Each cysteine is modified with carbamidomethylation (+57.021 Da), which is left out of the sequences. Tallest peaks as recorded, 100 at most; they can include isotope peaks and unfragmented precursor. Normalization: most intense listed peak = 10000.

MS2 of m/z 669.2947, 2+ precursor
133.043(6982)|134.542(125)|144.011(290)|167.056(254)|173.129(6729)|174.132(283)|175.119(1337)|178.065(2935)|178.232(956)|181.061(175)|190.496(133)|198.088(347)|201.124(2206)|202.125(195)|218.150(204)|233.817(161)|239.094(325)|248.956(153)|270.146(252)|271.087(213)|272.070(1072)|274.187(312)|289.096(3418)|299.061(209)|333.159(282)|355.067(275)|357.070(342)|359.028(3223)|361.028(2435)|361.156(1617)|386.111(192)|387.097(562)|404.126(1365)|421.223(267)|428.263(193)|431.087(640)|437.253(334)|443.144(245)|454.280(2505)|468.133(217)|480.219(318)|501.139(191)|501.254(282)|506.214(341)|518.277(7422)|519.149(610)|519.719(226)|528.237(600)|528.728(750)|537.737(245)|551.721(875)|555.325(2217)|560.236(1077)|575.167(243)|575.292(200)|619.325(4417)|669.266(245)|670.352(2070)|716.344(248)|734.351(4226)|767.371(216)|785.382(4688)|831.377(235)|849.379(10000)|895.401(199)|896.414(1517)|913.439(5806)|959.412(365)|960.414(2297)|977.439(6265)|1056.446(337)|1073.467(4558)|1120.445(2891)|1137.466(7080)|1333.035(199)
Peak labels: {"175.119": "y1 +R", "274.187": "y2 +V", "421.223": "y3 +M[+15.9949]", "518.277": "y4 +P", "619.325": "y5 +T", "734.351": "y6 +D", "849.379": "y7 +D", "977.439": "y8 +Q", "1137.466": "y9 +C", "201.124": "b2 +SL", "361.156": "b3 +C", "454.280": "y4-CH4SO", "501.254": "y4-NH3", "555.325": "y5-CH4SO", "670.352": "y6-CH4SO", "716.344": "y6-H2O", "785.382": "y7-CH4SO", "913.439": "y8-CH4SO", "960.414": "y8-NH3", "480.219": "y8-H2O(2+)", "1073.467": "y9-CH4SO", "1120.445": "y9-NH3", "560.236": "y9-H2O(2+)", "173.129": "a2", "333.159": "a3", "289.096": "internal CQ", "404.126": "internal CQD", "519.149": "internal CQDD", "133.043": "imm(C(cam))", "174.132": "a2 iso1", "202.125": "b2 iso1"}
Possible peptides:
1. SLCQDDTPM[+15.9949]VR: 0.99
Modified residues: oxidation on M9
Chemical formula: C52H88N16O21S2
Precursor error: -0.2 ppm
Matched intensity: 80%
Bonds covered: 9 of 10
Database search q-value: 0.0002
Stretches of unproven order: S1-L2

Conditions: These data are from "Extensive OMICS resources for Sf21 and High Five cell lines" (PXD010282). The study covers Spodoptera frugiperda and Trichoplusia ni. Sample conditions: strain: High Five; material: cells; extract: tryptic peptides, high pH reversed-phase prefractionated; method: MaxQuant Andromeda peak list, HCD FTMS. Protein cleavage by trypsin. Processing: isotope clusters collapsed and converted to charge 1; other peaks left as measured.